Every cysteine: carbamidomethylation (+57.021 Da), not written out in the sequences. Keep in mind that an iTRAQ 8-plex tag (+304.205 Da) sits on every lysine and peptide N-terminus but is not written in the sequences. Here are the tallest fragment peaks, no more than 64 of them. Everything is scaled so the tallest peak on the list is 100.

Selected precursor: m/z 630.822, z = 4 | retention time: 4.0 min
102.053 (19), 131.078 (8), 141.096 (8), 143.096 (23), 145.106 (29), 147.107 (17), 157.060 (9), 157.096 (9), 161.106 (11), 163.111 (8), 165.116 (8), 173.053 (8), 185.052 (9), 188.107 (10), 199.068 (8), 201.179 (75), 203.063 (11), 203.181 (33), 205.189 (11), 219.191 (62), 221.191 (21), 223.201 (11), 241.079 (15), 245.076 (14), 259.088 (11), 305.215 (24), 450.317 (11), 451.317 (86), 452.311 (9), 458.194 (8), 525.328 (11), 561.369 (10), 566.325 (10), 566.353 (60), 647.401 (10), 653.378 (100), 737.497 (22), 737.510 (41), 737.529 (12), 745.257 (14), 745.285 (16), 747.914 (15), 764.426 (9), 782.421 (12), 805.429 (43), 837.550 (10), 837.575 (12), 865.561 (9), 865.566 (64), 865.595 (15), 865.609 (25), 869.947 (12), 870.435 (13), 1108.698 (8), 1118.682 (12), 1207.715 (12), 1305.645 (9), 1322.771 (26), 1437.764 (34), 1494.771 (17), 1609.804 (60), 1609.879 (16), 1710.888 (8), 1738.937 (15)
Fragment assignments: 653.378 = y3+, 451.317 = y1+, 865.566 = b2+, 1609.804 = b10+, 566.353 = y2+, 805.429 = b10++, 737.510 = b1+, 1437.764 = b8+, 1322.771 = b7+, 305.215 = cleaved tag, 747.914 = b9++, 245.076 = internal DE, 782.421 = y4+, 869.947 = b11++, 1118.682 = b5-H2O+, 1207.715 = b6+, 837.575 = a2+, 525.328 = b4++
Interpretation: KQPSSADDGDEESDK (99%)
Modifications: only the fixed ones
Chemical formula: C83[13C]21H170N27[15N]3O41
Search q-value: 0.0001
Measured neutral mass: 2519.259 Da
Residues the ladder does not order: P3-S4, S5-A6

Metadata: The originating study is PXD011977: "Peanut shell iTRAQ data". Sample source (organism): Arachis hypogaea. The sample: run type: fraction series; material: shell; extract: high-pH reversed-phase peptide fraction; itraq channels: mixed treatment conditions. The peptides result from digestion with trypsin. The experiment used TripleTOF 5600 as its mass spectrometer.